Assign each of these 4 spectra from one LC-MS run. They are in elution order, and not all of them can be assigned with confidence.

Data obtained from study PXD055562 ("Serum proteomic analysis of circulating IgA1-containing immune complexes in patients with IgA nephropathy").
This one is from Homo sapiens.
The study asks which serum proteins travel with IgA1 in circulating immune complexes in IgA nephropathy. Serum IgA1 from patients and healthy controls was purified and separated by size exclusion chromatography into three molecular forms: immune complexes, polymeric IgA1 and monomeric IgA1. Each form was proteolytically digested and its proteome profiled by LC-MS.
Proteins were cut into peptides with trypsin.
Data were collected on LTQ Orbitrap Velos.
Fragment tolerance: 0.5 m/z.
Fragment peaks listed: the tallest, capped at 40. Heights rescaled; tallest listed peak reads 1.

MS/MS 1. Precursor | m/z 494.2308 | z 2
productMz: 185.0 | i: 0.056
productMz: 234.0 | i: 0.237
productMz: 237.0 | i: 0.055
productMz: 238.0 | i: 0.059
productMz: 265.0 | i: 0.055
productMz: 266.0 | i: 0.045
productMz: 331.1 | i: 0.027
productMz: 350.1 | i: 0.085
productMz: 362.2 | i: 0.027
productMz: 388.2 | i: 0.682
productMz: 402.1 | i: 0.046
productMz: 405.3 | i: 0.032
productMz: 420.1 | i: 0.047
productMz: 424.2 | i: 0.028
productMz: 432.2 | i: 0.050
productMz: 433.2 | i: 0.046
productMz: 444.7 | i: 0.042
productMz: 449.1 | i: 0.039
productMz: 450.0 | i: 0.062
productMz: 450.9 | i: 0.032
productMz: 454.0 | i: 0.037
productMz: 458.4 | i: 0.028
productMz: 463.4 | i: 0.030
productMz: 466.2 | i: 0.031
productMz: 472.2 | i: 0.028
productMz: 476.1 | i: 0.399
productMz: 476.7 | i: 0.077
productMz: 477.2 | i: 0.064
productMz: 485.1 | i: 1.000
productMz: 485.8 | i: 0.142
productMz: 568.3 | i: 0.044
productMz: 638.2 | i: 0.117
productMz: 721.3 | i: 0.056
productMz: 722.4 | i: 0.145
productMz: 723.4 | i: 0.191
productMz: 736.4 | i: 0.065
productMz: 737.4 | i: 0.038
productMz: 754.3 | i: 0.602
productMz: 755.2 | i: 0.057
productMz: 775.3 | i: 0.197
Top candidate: VIHCDADSK
Estimated probability: 0.99
Marked peaks: 185.0 a2; 234.0 y2; 331.1 y3-H2O; 350.1 b3; 388.2 y7²⁺; 402.1 y4-H2O; 420.1 y4; 444.7 y8²⁺; 485.1 parent-H2O²⁺; 568.3 b5; 638.2 y6; 754.3 b7; 755.2 b7 iso1; 775.3 y7

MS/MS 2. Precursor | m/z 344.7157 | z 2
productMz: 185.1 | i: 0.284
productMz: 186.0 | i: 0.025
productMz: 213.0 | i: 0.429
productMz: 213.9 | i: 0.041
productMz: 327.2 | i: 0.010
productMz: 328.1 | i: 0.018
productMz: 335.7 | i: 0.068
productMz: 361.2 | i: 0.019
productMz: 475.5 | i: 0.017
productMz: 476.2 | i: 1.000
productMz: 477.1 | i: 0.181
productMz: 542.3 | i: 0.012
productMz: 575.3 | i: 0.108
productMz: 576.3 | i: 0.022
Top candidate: LATALSL
Estimated probability: 0.45
Marked peaks: 185.1 b2; 335.7 parent-H2O²⁺; 575.3 y6; 576.3 y6 iso1

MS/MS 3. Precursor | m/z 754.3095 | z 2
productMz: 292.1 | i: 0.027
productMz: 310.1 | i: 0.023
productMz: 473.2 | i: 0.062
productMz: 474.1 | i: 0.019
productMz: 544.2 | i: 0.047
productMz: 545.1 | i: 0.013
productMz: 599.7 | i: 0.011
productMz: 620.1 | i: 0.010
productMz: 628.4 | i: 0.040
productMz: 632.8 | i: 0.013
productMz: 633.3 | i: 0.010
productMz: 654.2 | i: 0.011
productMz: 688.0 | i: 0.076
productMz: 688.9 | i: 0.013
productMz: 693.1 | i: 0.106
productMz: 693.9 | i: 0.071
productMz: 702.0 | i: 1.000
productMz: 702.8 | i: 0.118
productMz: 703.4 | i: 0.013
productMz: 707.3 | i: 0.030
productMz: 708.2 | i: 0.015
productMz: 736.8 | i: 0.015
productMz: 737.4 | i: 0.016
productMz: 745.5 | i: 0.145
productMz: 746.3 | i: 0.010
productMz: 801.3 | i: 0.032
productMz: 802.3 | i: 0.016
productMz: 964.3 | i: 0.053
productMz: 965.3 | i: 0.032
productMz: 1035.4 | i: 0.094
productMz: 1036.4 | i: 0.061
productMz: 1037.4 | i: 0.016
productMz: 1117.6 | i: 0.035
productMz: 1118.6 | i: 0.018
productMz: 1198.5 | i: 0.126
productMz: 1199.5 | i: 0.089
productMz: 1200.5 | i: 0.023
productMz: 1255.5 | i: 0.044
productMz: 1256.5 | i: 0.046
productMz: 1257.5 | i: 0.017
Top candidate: HSGEENFYAYGFS
Estimated probability: 0.99
Marked peaks: 292.1 y3-H2O; 310.1 y3; 473.2 y4; 474.1 y4 iso1; 544.2 y5; 545.1 y5 iso1; 628.4 b11²⁺; 654.2 b6; 702.0 b12²⁺; 707.3 y6; 708.2 y6 iso1; 745.5 parent-H2O²⁺; 801.3 b7; 802.3 b7 iso1; 964.3 b8; 965.3 b8 iso1; 1035.4 b9; 1036.4 b9 iso1; 1198.5 b10; 1199.5 b10 iso1; 1255.5 b11

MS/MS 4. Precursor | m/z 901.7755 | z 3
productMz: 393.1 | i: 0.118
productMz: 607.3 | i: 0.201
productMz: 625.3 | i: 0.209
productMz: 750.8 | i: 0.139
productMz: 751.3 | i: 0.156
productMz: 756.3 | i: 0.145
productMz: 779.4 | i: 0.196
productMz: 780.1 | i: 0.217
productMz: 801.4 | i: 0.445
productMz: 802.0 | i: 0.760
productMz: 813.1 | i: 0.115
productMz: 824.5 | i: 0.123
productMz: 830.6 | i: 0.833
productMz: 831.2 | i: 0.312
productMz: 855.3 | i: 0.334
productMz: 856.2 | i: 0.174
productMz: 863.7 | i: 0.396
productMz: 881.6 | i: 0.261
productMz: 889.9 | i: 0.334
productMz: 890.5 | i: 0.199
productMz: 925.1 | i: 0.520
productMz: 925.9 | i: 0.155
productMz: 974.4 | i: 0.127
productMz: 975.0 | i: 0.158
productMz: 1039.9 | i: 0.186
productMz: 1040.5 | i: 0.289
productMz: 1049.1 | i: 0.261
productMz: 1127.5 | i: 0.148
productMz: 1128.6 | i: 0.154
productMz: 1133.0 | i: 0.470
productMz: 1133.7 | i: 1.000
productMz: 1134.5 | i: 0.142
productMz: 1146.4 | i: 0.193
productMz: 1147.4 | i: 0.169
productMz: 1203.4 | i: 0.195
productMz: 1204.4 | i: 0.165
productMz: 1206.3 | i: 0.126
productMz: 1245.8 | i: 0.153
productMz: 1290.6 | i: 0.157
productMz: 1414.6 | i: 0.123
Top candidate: DVSHGEMVSGFGPIYNYKDTIVFK
Estimated probability: 0.90
Marked peaks: 393.1 y3; 607.3 y5; 625.3 b6; 751.3 y12²⁺; 756.3 b7; 779.4 y13²⁺; 801.4 y21³⁺; 830.6 y22³⁺; 855.3 b8; 856.2 b8 iso1; 863.7 y23³⁺; 881.6 y15²⁺; 925.1 y16²⁺; 975.0 y17²⁺; 1039.9 y18²⁺ or b19-H2O²⁺; 1049.1 b19²⁺; 1127.5 y9; 1133.0 y20²⁺; 1146.4 b11; 1147.4 b11 iso1; 1203.4 b12; 1204.4 b12 iso1; 1290.6 y10